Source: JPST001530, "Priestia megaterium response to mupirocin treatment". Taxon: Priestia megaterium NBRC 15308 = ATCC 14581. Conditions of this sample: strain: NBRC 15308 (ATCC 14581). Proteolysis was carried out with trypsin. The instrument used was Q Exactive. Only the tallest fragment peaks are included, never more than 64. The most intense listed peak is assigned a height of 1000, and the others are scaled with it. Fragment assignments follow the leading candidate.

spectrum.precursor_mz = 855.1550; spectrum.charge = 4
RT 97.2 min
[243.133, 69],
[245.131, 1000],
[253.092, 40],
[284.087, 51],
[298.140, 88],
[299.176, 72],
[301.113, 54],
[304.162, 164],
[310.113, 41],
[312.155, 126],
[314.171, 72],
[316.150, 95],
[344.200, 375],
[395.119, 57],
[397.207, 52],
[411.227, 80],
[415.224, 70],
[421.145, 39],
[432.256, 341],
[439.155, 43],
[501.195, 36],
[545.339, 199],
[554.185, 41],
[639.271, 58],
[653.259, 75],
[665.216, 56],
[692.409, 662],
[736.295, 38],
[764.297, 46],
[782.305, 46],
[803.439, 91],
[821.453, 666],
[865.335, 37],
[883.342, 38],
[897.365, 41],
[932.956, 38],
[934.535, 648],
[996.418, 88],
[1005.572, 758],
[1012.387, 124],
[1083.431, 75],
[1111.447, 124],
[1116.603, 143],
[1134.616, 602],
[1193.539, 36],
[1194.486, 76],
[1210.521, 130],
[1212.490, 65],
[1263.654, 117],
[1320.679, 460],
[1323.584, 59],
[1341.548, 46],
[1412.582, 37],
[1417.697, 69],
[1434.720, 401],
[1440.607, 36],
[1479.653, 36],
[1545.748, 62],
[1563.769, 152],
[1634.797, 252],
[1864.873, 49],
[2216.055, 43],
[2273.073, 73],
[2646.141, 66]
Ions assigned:
m/z 304.162: y2
m/z 432.256: y3
m/z 545.339: y4
m/z 692.409: y5
m/z 821.453: y6
m/z 411.227: y6++
m/z 934.535: y7
m/z 1005.572: y8
m/z 1134.616: y9
m/z 1263.654: y10
m/z 1320.679: y11
m/z 1434.720: y12
m/z 1563.769: y13
m/z 1634.797: y14
m/z 1864.873: y16
m/z 932.956: y16++
m/z 2216.055: y19
m/z 2273.073: y20
m/z 1323.584: y23++
m/z 245.131: b2
m/z 344.200: b3
m/z 415.224: y3-NH3
m/z 803.439: y6-H2O
m/z 1116.603: y9-H2O
m/z 1417.697: y12-NH3
m/z 1545.748: y13-H2O
m/z 1479.653: y26-NH3++
m/z 243.133: int. LE
m/z 253.092: int. HD
m/z 298.140: int. VDT-H2O
m/z 301.113: int. ENG
m/z 310.113: int. GHD
m/z 314.171: int. VVD
m/z 316.150: int. VDT
m/z 439.155: int. DEGH
Hits:
  MLVVDTLEDEGHDVTEAENGEEALEFIKER [0.99]
Formula: C145H229N37O56S
Mass error: -0.6 ppm
Share of listed intensity explained: 82%
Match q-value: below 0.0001
Taxon: Priestia megaterium
Observed mass: 3416.591 Da